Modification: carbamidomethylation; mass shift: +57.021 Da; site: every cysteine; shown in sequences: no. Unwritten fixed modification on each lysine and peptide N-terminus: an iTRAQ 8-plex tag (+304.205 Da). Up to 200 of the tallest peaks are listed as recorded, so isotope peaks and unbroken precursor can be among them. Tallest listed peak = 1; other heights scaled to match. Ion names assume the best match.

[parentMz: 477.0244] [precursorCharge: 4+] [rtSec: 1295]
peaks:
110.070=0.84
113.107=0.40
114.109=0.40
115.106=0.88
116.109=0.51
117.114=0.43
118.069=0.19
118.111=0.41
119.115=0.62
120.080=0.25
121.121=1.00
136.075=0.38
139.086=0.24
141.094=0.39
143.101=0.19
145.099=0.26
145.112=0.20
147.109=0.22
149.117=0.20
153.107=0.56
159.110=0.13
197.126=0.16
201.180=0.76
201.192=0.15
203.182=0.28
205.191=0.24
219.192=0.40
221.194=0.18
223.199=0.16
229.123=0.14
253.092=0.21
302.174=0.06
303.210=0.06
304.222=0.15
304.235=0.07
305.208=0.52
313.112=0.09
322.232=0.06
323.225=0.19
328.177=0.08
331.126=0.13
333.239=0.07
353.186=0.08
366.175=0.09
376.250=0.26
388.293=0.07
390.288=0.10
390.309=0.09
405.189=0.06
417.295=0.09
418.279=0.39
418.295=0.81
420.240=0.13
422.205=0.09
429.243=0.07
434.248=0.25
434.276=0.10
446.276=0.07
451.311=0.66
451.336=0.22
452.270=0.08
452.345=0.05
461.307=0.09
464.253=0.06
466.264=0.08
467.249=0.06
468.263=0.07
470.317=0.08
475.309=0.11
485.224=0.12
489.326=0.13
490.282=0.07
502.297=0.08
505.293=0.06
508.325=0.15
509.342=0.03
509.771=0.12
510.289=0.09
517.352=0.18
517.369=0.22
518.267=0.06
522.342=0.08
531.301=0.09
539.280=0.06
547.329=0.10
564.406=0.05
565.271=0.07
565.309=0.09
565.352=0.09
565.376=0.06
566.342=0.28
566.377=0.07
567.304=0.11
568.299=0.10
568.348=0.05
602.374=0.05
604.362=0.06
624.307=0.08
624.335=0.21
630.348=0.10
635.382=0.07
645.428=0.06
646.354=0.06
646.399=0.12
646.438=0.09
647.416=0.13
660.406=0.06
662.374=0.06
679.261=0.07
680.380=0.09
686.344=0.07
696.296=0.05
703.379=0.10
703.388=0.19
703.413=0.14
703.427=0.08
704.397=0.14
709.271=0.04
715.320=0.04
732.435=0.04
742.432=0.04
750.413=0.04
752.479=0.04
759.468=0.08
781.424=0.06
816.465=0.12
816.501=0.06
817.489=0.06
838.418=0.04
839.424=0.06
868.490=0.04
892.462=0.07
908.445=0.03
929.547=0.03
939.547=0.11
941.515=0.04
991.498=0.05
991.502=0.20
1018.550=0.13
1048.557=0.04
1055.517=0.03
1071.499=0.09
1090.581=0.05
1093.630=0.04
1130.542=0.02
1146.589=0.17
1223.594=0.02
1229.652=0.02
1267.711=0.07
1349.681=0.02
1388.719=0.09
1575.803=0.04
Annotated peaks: 121.121 is tag reporter, 115.106 is tag reporter, 110.070 is Imm-H, 418.295 is b1, 451.311 is y1, 119.115 is tag reporter, 116.109 is tag reporter, 117.114 is tag reporter, 118.111 is tag reporter, 114.109 is tag reporter, 113.107 is tag reporter, 566.342 is y2, 517.369 is b2, 1146.589 is y7, 703.413 is y3, 1018.550 is y6, 646.399 is b3, 509.771 is y6++, 630.348 is y8++, 1388.719 is y9, 390.309 is a1, 366.175 is internal DIH, 466.264 is y5++, 686.344 is y9-NH3++
Suggested sequence: IVELQSDIHDK (prob. 0.99)
Error: -7.5 ppm
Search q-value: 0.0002
Taxon: Arachis hypogaea
Measured neutral mass: 1904.068 Da
Order not fixed by the main ion series: D7-I8

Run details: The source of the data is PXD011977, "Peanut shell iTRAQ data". Organism(s): Arachis hypogaea. Protease for the digest: trypsin. Spectra were acquired on TripleTOF 5600.